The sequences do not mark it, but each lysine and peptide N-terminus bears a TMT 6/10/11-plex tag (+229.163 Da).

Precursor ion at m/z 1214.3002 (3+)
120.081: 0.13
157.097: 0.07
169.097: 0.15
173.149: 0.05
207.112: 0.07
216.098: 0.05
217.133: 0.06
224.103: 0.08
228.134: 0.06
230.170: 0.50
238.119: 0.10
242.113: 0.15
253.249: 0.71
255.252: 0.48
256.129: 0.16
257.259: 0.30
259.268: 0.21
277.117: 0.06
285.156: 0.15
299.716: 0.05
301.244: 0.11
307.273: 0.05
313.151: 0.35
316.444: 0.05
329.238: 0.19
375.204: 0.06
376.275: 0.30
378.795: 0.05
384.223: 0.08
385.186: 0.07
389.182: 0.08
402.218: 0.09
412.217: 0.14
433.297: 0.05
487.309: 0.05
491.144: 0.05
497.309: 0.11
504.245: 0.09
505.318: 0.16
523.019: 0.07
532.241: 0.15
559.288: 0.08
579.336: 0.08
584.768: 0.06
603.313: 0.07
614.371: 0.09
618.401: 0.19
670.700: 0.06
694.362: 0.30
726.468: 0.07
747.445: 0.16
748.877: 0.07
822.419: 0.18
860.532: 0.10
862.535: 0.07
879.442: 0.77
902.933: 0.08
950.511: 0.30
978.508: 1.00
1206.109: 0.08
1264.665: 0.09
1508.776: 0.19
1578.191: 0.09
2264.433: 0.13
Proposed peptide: VYSDQGVPASFEVPSGAVLPFGSMELELEK
ID confidence: 90%
Other candidates: none
PTMs: only the fixed ones | Molecular formula: C160[13C]8H260N34[15N]2O51S | Monoisotopic mass: 3639.8788 Da | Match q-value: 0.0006 | Protein: CBM20 domain-containing protein (KIW84_066600, A0A9D4WIK2) | Residues the ladder does not order: Y2-S3, P8-L19, P20-F21, G22-E25
Fragment ions:
120.081: 0.13 [F immonium]
157.097: 0.07 [n/a]
169.097: 0.15 [n/a]
173.149: 0.05 [n/a]
207.112: 0.07 [n/a]
216.098: 0.05 [int(SGA)]
217.133: 0.06 [n/a]
224.103: 0.08 [int(PSG-H2O)]
228.134: 0.06 [int(GAV)]
230.170: 0.50 [tag ion]
238.119: 0.10 [int(PAS-H2O)]
242.113: 0.15 [int(PSG)]
253.249: 0.71 [n/a]
255.252: 0.48 [n/a]
256.129: 0.16 [int(PAS)]
257.259: 0.30 [n/a]
259.268: 0.21 [n/a]
277.117: 0.06 [n/a]
285.156: 0.15 [int(QGV)]
299.716: 0.05 [n/a]
301.244: 0.11 [a1]
307.273: 0.05 [n/a]
313.151: 0.35 [int(PSGA)]
316.444: 0.05 [n/a]
329.238: 0.19 [b1]
375.204: 0.06 [n/a]
376.275: 0.30 [y1]
378.795: 0.05 [n/a]
384.223: 0.08 [n/a]
385.186: 0.07 [n/a]
389.182: 0.08 [int(PFGS)]
402.218: 0.09 [n/a]
412.217: 0.14 [int(PSGAV)]
433.297: 0.05 [n/a]
487.309: 0.05 [y2-H2O]
491.144: 0.05 [n/a]
497.309: 0.11 [n/a]
504.245: 0.09 [n/a]
505.318: 0.16 [y2]
523.019: 0.07 [n/a]
532.241: 0.15 [int(PASFE)]
559.288: 0.08 [n/a]
579.336: 0.08 [b3]
584.768: 0.06 [n/a]
603.313: 0.07 [n/a]
614.371: 0.09 [n/a]
618.401: 0.19 [y3]
670.700: 0.06 [n/a]
694.362: 0.30 [b4]
726.468: 0.07 [n/a]
747.445: 0.16 [y4]
748.877: 0.07 [n/a]
822.419: 0.18 [b5]
860.532: 0.10 [y5]
862.535: 0.07 [n/a]
879.442: 0.77 [b6]
902.933: 0.08 [n/a]
950.511: 0.30 [a7]
978.508: 1.00 [b7]
1206.109: 0.08 [n/a]
1264.665: 0.09 [y9]
1508.776: 0.19 [y11]
1578.191: 0.09 [n/a]
2264.433: 0.13 [n/a]

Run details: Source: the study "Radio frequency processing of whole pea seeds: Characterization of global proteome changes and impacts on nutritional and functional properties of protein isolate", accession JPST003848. Sample species: Lathyrus oleraceus subsp. oleraceus. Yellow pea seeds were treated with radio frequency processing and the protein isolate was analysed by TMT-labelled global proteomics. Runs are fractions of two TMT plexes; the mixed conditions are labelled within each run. The sample: material: seed protein isolate. Cleavage enzyme: trypsin. Instrument = Q Exactive.